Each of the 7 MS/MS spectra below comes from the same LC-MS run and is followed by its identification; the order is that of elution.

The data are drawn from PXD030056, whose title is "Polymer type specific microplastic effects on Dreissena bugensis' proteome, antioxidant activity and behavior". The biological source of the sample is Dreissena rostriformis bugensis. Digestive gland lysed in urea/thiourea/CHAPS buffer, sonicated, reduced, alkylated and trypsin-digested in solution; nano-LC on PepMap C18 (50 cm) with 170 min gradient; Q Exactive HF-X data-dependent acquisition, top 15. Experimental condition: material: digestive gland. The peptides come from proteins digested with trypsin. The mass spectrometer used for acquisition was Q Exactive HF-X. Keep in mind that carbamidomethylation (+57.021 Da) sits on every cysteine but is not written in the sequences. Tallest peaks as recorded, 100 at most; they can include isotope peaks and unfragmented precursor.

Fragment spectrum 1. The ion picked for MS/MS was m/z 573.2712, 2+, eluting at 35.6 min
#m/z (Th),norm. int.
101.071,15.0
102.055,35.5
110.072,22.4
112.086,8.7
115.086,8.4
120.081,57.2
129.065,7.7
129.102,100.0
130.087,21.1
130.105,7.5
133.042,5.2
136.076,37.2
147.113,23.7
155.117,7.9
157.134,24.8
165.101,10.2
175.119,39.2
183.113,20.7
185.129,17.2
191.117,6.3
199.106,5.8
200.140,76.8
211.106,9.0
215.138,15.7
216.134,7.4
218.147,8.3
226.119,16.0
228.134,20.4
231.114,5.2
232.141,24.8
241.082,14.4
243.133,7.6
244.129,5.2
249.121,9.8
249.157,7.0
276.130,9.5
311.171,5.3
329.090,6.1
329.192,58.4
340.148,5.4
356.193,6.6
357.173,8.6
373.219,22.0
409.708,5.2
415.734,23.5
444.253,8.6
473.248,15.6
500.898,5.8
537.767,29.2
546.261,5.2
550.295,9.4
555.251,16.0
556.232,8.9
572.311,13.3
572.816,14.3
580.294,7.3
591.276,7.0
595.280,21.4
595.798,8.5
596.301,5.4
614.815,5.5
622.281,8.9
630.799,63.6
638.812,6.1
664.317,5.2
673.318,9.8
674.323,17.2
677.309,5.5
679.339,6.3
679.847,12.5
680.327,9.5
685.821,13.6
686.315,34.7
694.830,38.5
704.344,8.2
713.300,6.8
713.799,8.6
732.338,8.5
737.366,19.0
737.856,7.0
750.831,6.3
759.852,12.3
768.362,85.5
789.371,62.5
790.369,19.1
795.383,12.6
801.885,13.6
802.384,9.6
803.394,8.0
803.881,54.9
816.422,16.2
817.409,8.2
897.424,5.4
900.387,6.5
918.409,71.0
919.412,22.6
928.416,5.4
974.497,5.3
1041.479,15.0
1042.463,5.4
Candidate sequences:
1. NLEGCQAPTR (firm)
Chemical formula: C45H76N16O17S
Monoisotopic mass: 1144.5295 Da
Annotated peaks:
  175.119 y1
  373.219 y3
  444.253 y4
  732.338 y6
  789.371 y7
  918.409 y8
  228.134 b2
  357.173 b3
  356.193 y3-17
  900.387 y8-18
  211.106 b2-17
  340.148 b3-17
  200.140 a2
  101.071 imm Q
  102.055 imm E
  112.086 imm R-17
  133.042 imm C(cam)
  790.369 y7 M+1
  919.412 y8 M+1

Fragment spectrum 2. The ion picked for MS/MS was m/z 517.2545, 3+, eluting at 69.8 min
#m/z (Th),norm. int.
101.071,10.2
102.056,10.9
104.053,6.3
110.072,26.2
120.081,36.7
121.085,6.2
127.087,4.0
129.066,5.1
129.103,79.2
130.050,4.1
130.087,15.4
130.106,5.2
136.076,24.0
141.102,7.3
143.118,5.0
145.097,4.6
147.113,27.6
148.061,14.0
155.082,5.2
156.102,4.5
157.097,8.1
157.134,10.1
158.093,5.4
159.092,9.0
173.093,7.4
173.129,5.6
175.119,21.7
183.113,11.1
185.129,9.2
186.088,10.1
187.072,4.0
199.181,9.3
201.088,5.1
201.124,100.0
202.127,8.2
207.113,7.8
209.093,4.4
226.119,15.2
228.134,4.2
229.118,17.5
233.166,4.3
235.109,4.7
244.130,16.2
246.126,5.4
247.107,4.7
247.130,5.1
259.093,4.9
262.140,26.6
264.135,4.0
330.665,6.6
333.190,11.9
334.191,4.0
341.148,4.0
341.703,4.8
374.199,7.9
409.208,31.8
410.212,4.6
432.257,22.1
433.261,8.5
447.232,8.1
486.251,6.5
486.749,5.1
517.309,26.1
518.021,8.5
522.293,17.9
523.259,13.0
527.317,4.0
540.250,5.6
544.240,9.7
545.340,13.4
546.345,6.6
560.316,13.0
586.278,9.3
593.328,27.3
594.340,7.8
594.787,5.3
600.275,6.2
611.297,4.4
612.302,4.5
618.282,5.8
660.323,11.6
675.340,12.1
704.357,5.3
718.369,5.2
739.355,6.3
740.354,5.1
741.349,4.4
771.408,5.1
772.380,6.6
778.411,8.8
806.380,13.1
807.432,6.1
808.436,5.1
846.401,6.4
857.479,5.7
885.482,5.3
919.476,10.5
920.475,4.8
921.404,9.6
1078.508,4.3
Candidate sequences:
1. DLDKNADGQALFDK (firm)
Chemical formula: C66H104N18O25
Monoisotopic mass: 1548.7420 Da
Annotated peaks:
  147.113 y1
  262.140 y2
  409.208 y3
  522.293 y4
  593.328 y5
  778.411 y7
  1078.508 y10
  229.118 b2
  586.278 b5
  129.103 y1-18
  130.087 y1-17
  244.130 y2-18
  704.357 y6-17
  201.124 a2
  101.071 imm Q
  120.081 imm F
  121.085 imm F M+1
  130.106 y1-18 M+1
  202.127 a2 M+1
  410.212 y3 M+1

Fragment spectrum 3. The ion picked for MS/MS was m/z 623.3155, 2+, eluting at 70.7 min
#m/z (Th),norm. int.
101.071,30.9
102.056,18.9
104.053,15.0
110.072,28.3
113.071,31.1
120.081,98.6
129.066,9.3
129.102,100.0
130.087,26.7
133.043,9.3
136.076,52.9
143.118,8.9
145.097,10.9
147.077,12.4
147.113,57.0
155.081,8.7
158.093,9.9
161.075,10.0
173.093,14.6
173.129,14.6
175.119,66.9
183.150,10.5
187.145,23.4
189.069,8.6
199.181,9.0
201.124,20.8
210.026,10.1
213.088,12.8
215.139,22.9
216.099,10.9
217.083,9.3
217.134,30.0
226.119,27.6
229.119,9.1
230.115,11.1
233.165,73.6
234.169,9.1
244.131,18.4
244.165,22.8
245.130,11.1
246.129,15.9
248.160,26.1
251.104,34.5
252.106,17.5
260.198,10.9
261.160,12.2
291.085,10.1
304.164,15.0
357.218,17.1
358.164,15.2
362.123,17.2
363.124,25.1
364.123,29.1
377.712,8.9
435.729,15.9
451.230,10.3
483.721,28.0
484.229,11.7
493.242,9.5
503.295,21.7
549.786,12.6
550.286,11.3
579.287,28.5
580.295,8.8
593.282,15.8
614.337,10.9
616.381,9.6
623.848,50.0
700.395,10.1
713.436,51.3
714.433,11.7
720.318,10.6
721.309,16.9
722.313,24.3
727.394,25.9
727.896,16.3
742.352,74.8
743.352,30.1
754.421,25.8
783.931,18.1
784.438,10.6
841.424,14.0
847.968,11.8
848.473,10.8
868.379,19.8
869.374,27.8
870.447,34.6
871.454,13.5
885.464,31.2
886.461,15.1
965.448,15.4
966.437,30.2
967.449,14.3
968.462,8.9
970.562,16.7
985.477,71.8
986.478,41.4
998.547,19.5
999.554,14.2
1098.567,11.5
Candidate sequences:
1. FLDKYQFER (firm)
Chemical formula: C59H84N14O16
Monoisotopic mass: 1244.6190 Da
Annotated peaks:
  175.119 y1
  304.164 y2
  451.230 y3
  579.287 y4
  742.352 y5
  870.447 y6
  435.729 y6(2+)
  985.477 y7
  493.242 y7(2+)
  1098.567 y8
  549.786 y8(2+)
  261.160 b2
  158.093 y1-17
  484.229 y7-18(2+)
  244.131 b4-17(2+)
  233.165 a2
  101.071 imm Q
  102.056 imm E
  120.081 imm F
  136.076 imm Y
  234.169 a2 M+1
  550.286 y8(2+) M+1
  580.295 y4 M+1
  743.352 y5 M+1
  871.454 y6 M+1
  986.478 y7 M+1

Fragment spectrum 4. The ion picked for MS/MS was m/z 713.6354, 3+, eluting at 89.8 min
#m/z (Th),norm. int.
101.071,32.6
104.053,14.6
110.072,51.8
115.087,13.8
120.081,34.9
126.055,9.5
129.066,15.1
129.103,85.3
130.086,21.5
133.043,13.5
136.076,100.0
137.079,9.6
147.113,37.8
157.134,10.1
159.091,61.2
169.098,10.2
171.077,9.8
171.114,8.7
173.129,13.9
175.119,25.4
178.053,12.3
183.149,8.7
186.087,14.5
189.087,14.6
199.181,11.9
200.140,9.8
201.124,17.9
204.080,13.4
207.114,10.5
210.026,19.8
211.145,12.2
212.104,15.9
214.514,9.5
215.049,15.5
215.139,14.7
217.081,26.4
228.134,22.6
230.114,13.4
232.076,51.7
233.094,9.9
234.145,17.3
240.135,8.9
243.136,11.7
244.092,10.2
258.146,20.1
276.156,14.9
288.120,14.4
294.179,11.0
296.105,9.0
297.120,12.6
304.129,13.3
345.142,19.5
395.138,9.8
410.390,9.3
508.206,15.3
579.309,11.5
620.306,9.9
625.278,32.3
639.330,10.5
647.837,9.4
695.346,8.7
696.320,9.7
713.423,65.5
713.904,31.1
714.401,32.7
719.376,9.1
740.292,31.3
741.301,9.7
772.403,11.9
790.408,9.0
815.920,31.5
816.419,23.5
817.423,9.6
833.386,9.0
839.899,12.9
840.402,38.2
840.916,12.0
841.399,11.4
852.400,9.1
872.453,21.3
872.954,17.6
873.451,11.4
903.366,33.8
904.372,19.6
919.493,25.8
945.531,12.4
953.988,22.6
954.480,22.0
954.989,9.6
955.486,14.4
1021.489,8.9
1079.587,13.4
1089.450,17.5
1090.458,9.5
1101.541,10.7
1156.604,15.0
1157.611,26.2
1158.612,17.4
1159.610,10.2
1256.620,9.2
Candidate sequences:
1. TDQYTQGQQWYDGCNFK (firm)
Chemical formula: C93H127N25O32S
Monoisotopic mass: 2137.8800 Da
Annotated peaks:
  147.113 y1
  294.179 y2
  625.278 y5
  903.366 y7
  1089.450 y8
  217.081 b2
  345.142 b3
  508.206 b4
  129.103 y1-18
  130.086 y1-17
  189.087 a2
  101.071 imm Q
  120.081 imm F
  133.043 imm C(cam)
  136.076 imm Y
  159.091 imm W
  137.079 imm Y M+1
  904.372 y7 M+1
  1090.458 y8 M+1

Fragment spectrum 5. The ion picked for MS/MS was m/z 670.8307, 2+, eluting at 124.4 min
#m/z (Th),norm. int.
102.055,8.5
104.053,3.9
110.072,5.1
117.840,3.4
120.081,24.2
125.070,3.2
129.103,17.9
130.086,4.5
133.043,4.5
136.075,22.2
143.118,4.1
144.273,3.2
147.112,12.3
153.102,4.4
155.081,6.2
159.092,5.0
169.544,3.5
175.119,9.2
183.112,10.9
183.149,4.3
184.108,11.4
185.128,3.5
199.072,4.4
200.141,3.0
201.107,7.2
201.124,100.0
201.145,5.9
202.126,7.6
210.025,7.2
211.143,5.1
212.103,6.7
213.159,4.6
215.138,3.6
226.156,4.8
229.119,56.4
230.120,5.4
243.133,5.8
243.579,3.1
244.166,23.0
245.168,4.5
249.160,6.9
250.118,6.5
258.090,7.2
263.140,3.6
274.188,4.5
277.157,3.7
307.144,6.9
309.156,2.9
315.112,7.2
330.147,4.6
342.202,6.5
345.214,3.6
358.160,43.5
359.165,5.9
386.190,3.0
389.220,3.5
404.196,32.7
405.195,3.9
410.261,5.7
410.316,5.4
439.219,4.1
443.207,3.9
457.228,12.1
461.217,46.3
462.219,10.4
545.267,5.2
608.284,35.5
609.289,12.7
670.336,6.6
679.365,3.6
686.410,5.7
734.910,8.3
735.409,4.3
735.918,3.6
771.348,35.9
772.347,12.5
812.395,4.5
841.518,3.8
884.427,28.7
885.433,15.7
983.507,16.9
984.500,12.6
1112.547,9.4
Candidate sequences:
1. DLEVLYFGPCK (firm)
Chemical formula: C62H93N13O18S
Monoisotopic mass: 1339.6482 Da
Annotated peaks:
  147.112 y1
  307.144 y2
  404.196 y3
  461.217 y4
  608.284 y5
  771.348 y6
  884.427 y7
  983.507 y8
  1112.547 y9
  229.119 b2
  358.160 b3
  457.228 b4
  129.103 y1-18
  130.086 y1-17
  443.207 y4-18
  439.219 b4-18
  201.124 a2
  155.081 int(GP)
  213.159 int(VL)
  215.138 int(LE-28)
  243.133 int(LE)
  258.090 int(PC)
  315.112 int(GPC)
  342.202 int(LEV)
  102.055 imm E
  120.081 imm F
  133.043 imm C(cam)
  136.075 imm Y
  202.126 a2 M+1
  230.120 b2 M+1
  359.165 b3 M+1
  405.195 y3 M+1
  462.219 y4 M+1
  609.289 y5 M+1
  772.347 y6 M+1
  885.433 y7 M+1

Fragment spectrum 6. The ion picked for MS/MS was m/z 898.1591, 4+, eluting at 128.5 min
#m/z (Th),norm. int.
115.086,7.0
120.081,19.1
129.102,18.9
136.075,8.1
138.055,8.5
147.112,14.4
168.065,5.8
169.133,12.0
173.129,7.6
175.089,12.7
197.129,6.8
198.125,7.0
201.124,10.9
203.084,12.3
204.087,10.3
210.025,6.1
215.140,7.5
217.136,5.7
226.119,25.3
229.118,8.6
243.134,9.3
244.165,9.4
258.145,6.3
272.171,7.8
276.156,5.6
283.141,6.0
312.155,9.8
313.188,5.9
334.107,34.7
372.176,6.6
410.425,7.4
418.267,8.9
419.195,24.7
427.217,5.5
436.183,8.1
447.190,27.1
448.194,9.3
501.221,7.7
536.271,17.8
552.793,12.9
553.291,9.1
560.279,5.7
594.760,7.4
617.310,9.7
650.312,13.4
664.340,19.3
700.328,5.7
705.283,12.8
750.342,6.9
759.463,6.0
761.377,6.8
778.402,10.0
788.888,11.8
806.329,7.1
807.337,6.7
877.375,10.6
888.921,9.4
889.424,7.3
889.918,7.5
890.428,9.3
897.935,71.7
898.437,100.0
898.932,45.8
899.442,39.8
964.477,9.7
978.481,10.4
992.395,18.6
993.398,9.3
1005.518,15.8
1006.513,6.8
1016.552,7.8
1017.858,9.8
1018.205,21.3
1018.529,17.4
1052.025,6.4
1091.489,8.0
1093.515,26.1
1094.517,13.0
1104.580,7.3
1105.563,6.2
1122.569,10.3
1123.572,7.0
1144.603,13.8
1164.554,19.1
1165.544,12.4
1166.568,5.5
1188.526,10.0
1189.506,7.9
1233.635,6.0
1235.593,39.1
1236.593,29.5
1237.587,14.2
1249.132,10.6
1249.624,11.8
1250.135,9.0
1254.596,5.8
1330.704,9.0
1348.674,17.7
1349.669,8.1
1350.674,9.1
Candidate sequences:
1. IEEELFGSSNTGINFDKYEDIPVDATGEDCPK (good)
Chemical formula: C155H233N37O59S
Monoisotopic mass: 3588.6090 Da
Annotated peaks:
  147.112 y1
  244.165 y2
  705.283 y6
  806.329 y7
  877.375 y8
  992.395 y9
  1091.489 y10
  1188.526 y11
  594.760 y11(2+)
  700.328 y18(3+)
  243.134 b2
  372.176 b3
  501.221 b4
  761.377 b6
  129.102 y1-18
  215.140 a2
  120.081 imm F
  136.075 imm Y
  807.337 y7 M+1
  993.398 y9 M+1

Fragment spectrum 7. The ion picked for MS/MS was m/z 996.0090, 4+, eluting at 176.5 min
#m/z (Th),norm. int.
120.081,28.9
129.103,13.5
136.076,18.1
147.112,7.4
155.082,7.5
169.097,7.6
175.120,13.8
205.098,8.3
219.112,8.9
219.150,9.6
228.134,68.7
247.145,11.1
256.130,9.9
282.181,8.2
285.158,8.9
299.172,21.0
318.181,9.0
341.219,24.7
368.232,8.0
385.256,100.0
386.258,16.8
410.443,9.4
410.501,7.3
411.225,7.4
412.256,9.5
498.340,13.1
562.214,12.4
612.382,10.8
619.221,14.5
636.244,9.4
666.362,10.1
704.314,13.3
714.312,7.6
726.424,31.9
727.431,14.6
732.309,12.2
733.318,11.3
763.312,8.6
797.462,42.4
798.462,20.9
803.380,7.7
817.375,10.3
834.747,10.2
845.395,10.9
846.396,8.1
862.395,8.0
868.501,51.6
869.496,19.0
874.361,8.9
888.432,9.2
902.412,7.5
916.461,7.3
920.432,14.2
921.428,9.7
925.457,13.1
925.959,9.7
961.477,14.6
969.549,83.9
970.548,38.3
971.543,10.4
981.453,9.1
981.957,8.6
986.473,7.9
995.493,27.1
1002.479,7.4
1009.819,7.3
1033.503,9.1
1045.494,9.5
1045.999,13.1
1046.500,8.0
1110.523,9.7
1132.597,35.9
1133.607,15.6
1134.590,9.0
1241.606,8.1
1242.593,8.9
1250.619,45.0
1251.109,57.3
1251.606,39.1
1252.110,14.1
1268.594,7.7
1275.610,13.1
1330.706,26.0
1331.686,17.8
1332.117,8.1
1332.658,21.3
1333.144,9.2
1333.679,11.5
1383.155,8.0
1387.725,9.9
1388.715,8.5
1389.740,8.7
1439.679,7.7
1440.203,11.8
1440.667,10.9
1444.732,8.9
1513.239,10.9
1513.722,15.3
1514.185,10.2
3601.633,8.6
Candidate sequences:
1. LNLAFVANLFNTYPALEKPDDMEVELIEETREEK (good)
Chemical formula: C178H278N42O59S
Monoisotopic mass: 3979.9765 Da
Annotated peaks:
  147.112 y1
  920.432 y7
  1033.503 y8
  981.453 y16(2+)
  1045.494 y17(2+)
  1250.619 y21(2+)
  1332.117 y22(2+)
  888.432 y22(3+)
  1439.679 y24(2+)
  1513.239 y25(2+)
  228.134 b2
  341.219 b3
  412.256 b4
  129.103 y1-18
  902.412 y7-18
  1241.606 y21-18(2+)
  282.181 int(PAL)
  285.158 int(VAN)
  299.172 int(NLA)
  318.181 int(AFV)
  411.225 int(PALE)
  120.081 imm F
  136.076 imm Y
  921.428 y7 M+1
  981.957 y16(2+) M+1
  1045.999 y17(2+) M+1
  1046.500 y17(2+) M+2